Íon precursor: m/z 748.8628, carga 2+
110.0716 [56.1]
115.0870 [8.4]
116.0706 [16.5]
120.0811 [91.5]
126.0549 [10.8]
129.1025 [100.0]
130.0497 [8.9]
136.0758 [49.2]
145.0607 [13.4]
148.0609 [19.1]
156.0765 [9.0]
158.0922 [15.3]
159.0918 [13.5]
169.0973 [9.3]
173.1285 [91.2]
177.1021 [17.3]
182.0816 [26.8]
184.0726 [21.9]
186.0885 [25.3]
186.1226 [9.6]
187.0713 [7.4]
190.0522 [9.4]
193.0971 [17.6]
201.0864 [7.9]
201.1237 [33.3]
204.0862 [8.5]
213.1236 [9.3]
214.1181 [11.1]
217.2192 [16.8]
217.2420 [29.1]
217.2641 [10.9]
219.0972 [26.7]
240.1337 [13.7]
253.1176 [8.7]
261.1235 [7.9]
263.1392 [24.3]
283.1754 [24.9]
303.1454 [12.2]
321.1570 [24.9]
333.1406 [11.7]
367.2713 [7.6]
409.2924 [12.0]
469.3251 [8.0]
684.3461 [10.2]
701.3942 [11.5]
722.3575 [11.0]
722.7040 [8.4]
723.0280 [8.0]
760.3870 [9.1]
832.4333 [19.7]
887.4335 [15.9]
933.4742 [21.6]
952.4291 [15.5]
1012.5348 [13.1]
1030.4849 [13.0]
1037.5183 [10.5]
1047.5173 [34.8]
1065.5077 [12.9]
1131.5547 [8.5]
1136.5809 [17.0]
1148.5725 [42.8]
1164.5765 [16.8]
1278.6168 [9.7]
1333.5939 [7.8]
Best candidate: GSGFTNTMRIVNAE, 0.99
Modified residues: none | Elemental formula: C62H101N19O22S | Error: +1.4 ppm | Backbone bonds with an ion: 11 of 13 | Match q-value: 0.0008 | Protein match: Pyruvate kinase (HERILL_LOCUS7811, A0A7R8UQ63) | Location: 555-568 | Order not shown by the fragments: G1-S2, G3-F4
Explained peaks:
110.0716 [56.1] "?"
115.0870 [8.4] "?"
116.0706 [16.5] "?"
120.0811 [91.5] "immonium F"
126.0549 [10.8] "?"
129.1025 [100.0] "?"
130.0497 [8.9] "y1-H2O"
136.0758 [49.2] "?"
145.0607 [13.4] "b2"
148.0609 [19.1] "y1"
156.0765 [9.0] "?"
158.0922 [15.3] "?"
159.0918 [13.5] "?"
169.0973 [9.3] "?"
173.1285 [91.2] "?"
177.1021 [17.3] "?"
182.0816 [26.8] "?"
184.0726 [21.9] "b3-H2O"
186.0885 [25.3] "?"
186.1226 [9.6] "?"
187.0713 [7.4] "?"
190.0522 [9.4] "?"
193.0971 [17.6] "?"
201.0864 [7.9] "y2-H2O"
201.1237 [33.3] "?"
204.0862 [8.5] "?"
213.1236 [9.3] "?"
214.1181 [11.1] "?"
217.2192 [16.8] "?"
217.2420 [29.1] "?"
217.2641 [10.9] "?"
219.0972 [26.7] "y2"
240.1337 [13.7] "?"
253.1176 [8.7] "?"
261.1235 [7.9] "?"
263.1392 [24.3] "?"
283.1754 [24.9] "?"
303.1454 [12.2] "?"
321.1570 [24.9] "?"
333.1406 [11.7] "y3"
367.2713 [7.6] "?"
409.2924 [12.0] "?"
469.3251 [8.0] "?"
684.3461 [10.2] "?"
701.3942 [11.5] "y6"
722.3575 [11.0] "?"
722.7040 [8.4] "?"
723.0280 [8.0] "?"
760.3870 [9.1] "?"
832.4333 [19.7] "y7"
887.4335 [15.9] "?"
933.4742 [21.6] "y8"
952.4291 [15.5] "b9"
1012.5348 [13.1] "?"
1030.4849 [13.0] "y9-NH3"
1037.5183 [10.5] "a10"
1047.5173 [34.8] "y9"
1065.5077 [12.9] "b10"
1131.5547 [8.5] "y10-NH3"
1136.5809 [17.0] "a11"
1148.5725 [42.8] "y10"
1164.5765 [16.8] "b11"
1278.6168 [9.7] "b12"
1333.5939 [7.8] "?"

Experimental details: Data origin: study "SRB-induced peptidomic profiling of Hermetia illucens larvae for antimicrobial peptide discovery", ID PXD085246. This sample is of Hermetia illucens origin. The study looks for antimicrobial peptides that black soldier fly larvae make when challenged with the sulfate-reducing bacterium Desulfovibrio vulgaris. Fifth-instar larvae injected with D. vulgaris were compared with untreated control larvae by peptidomics, and upregulated peptides were screened as antimicrobial candidates. Conditions of this sample: material: whole larvae; time: fifth-instar larvae, 24 h after challenge; treatment: untreated control; extract: 8 M urea lysate, ultrafiltration filtrate (peptides). These are peptides measured without any protease digest. Recorded with HCD fragmentation (instrument: Q Exactive HF-X).